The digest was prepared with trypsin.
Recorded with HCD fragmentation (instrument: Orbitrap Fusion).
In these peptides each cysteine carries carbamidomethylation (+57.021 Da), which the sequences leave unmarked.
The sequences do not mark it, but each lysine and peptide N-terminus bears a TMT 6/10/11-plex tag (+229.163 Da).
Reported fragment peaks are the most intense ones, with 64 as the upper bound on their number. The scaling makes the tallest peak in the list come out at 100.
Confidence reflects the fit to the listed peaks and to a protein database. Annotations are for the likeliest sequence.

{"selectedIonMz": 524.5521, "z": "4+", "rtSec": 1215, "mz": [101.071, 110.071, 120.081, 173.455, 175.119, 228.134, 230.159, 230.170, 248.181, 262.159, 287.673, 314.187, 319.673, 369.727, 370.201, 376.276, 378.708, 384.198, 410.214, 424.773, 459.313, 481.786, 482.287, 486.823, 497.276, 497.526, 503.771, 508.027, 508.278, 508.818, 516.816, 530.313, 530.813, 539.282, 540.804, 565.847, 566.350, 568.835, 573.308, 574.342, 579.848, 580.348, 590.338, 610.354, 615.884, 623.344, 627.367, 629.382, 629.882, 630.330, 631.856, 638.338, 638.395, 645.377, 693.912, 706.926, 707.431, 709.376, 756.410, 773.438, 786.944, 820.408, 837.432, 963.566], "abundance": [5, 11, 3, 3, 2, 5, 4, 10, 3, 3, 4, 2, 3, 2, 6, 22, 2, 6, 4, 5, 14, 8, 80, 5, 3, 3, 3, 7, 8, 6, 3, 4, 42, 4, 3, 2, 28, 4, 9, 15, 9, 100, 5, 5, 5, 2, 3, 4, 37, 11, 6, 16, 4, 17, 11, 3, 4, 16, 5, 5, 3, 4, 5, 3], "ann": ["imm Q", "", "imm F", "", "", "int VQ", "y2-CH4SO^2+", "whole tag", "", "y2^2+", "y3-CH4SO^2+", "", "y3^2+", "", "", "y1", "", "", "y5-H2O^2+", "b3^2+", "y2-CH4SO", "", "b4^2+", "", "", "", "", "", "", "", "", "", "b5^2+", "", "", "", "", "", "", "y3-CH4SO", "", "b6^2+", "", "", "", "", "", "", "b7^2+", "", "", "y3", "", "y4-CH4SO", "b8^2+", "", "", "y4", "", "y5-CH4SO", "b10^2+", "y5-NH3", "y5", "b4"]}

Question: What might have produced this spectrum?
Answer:
1. KFNDPVVQADM(ox)K | 99%

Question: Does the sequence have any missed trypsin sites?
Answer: Uncut after K1; total 1.

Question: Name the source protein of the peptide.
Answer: Heat shock 70 kDa protein 1-like (HSPA1L, P34931), residues 79 to 90.

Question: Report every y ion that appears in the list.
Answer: y1, y2, y3, y4 and y5.

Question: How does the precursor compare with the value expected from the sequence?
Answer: Error in ppm: +2.0 (calculated m/z 524.5511).